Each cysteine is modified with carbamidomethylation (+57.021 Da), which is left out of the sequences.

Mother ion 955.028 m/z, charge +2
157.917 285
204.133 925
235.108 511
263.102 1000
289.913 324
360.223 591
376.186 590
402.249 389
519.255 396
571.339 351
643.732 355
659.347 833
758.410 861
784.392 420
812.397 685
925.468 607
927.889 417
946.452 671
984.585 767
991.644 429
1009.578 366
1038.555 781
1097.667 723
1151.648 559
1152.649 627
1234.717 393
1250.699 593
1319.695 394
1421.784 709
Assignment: DFLLGEHLLLVGNQGVGK (very strong)
Theoretical neutral mass: 1908.0469 Da
Intensity explained: 74%
Source protein: von Willebrand factor A domain-containing protein 8 (VWA8, A3KMH1)
Precursor neutral mass: 1908.041 Da
Peak assignments: 204.133: y2, 235.108: a2, 263.102: b2, 360.223: y4, 376.186: b3, 659.347: y7, 758.410: y8, 784.392: a7, 812.397: b7, 925.468: b8, 984.585: y10, 1038.555: b9, 1097.667: y11, 1151.648: b10, 1152.649: b10 M+1, 1234.717: y12, 1250.699: b11, 1421.784: b13

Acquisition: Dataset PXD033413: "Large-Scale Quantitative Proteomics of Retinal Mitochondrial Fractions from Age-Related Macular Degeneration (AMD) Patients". Species of origin: Homo sapiens. The sample: material: retinal pigment epithelium, organelle-enriched fraction; clinical group: early AMD (Minnesota Grading System stage 2). Enzymatic digestion was performed using trypsin. Instrument of acquisition: Orbitrap Fusion Lumos.